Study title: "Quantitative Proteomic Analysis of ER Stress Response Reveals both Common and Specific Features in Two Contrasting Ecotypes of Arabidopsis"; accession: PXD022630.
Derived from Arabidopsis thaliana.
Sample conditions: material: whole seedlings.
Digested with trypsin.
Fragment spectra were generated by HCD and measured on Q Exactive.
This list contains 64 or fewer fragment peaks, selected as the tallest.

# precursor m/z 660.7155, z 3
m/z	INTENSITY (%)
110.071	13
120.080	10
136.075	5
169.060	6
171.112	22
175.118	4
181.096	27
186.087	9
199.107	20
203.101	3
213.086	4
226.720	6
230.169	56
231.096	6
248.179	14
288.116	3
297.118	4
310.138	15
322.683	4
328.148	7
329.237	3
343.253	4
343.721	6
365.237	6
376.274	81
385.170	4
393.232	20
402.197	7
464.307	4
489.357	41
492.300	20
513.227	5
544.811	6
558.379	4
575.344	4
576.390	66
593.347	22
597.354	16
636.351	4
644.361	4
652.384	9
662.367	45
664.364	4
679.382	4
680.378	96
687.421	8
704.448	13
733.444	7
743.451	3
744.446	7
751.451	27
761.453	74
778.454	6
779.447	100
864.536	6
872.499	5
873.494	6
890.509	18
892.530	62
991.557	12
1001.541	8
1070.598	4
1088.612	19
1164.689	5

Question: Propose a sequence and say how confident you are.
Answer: (+229.16)-YVTSVLPTEGQSLK(+229.16) [99%]

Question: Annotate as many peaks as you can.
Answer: 136.075 [immonium Y] | 171.112 [int(PT-CO)] | 181.096 [int(PT-H2O)] | 186.087 [int(GQ)] | 199.107 [int(PT)] | 203.101 [int(TE-CO)] | 213.086 [int(TE-H2O)] | 230.169 [whole tag] | 231.096 [int(TE)] | 288.116 [int(TEG)] | 310.138 [int(PTE-H2O)] | 328.148 [int(PTE)] | 343.721 [y_4-H2O++] | 365.237 [a_1] | 376.274 [y_1] | 385.170 [int(PTEG)] | 393.232 [b_1] | 464.307 [a_2] | 489.357 [y_2] | 492.300 [b_2] | 513.227 [int(PTEGQ)] | 544.811 [y_8++] | 558.379 [y_3-H2O] | 576.390 [y_3] | 593.347 [b_3] | 652.384 [a_4] | 662.367 [b_4-H2O] | 680.378 [b_4] | 687.421 [y_4-NH3] | 704.448 [y_4] | 743.451 [y_5-H2O] | 744.446 [y_5-NH3] | 751.451 [a_5] | 779.447 [b_5] | 864.536 [a_6] | 872.499 [y_6-H2O] | 873.494 [y_6-H2O isotope] | 890.509 [y_6] | 892.530 [b_6] | 991.557 [y_7] | 1070.598 [y_8-H2O] | 1088.612 [y_8]

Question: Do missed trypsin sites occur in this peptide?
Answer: No missed cleavages.

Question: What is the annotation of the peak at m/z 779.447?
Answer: The ion b_5 accounts for m/z 779.447: the first 5 residues (YVTSV), charge 1+.

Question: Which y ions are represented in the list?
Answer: y1, y2, y3, y4, y6, y7 and y8.

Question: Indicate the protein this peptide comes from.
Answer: Protein TIC110, chloroplastic (TIC110, Q8LPR9), residues 196 to 209 (shared; other genes: 3).